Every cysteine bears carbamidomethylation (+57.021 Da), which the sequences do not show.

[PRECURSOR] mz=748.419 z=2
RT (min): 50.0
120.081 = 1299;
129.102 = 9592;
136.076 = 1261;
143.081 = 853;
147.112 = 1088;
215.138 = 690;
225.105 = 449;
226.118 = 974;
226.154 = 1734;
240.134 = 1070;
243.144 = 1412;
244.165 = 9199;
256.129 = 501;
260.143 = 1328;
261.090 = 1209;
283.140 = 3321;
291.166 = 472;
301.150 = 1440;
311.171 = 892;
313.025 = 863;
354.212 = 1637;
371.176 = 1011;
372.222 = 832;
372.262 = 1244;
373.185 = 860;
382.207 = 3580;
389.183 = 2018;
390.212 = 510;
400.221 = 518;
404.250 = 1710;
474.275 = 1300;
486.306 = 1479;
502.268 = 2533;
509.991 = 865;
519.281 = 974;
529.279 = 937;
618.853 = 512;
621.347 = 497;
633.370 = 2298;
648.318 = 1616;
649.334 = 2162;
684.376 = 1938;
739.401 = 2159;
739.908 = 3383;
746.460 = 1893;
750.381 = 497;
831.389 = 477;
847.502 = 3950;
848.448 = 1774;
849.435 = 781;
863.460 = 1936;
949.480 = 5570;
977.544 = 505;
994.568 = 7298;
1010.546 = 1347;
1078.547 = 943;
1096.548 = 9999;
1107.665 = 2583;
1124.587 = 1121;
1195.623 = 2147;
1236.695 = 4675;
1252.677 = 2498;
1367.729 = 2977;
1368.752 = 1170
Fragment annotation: 120.08 immonium F; 129.10 y1-H2O; 147.11 y1; 215.14 internal-TL; 226.15 y2-H2O; 243.14 internal-NK; 244.17 y2; 260.14 b2; 261.09 internal-ME; 371.18 b3-H2O; 372.26 y3; 389.18 b3; 390.21 internal-FNK; 474.28 a4; 486.31 y4; 502.27 b4; 618.85 y10(2+); 633.37 y5; 649.33 b5; 684.38 y11(2+); 739.40 prec-H2O(2+); 739.91 prec-NH3(2+); 746.46 y6; 750.38 b6; 847.50 y7; 863.46 b7; 977.54 y8-NH3; 994.57 y8; 1010.55 b8; 1107.67 y9; 1124.59 b9; 1236.70 y10; 1252.68 b10; 1367.73 y11
Peptide: KMEIFTLFNKPK
Probability correct: 0.99
Alternative assignments: none found
Monoisotopic mass: 1494.8269 Da
Explained intensity: 62%
Cleavages seen: 11 of 11
Source protein: Raftlin (RFTN1, Q14699)
Residues: 276-287
Neutral mass: 1494.823 Da
Order not shown by the fragments: none

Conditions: Species sampled: Homo sapiens. The peptide ions were fragmented by HCD.